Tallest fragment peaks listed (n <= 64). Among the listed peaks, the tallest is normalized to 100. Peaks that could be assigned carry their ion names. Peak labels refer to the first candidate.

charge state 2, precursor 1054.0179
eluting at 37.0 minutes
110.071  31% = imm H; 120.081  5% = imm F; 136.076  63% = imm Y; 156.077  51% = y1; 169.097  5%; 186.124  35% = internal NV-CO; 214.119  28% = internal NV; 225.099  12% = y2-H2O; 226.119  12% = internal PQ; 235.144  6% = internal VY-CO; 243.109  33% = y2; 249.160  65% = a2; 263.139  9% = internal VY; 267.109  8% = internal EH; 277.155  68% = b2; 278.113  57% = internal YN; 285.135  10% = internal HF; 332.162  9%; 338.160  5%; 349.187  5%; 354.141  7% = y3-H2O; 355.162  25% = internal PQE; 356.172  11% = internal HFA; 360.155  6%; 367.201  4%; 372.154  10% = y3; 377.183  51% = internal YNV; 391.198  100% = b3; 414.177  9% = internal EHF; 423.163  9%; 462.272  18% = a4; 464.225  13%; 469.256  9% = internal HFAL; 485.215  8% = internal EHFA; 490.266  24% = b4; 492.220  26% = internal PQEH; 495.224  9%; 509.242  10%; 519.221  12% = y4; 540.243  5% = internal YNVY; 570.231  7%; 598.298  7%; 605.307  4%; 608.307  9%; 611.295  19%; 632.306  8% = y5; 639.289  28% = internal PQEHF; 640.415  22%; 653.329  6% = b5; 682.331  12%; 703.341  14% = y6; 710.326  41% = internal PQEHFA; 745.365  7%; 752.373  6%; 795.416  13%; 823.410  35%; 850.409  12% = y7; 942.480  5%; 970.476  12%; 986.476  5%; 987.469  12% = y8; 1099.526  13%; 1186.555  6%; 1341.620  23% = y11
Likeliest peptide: IYNVYLPQEHFALFESH - confident, 99%
PTMs: none
Chemical formula: C101H139N23O27
Error: +0.1 ppm
Share of listed intensity explained: 79%

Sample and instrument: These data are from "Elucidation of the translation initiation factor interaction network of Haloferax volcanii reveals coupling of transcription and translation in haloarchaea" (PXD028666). This one is from Haloferax volcanii. Sample details: material: cytoplasmic extract, nickel affinity eluate; extract: His6-tag co-affinity isolation, tryptic digest. The sample was digested using trypsin. Instrument and fragmentation method: LTQ Orbitrap Velos, HCD.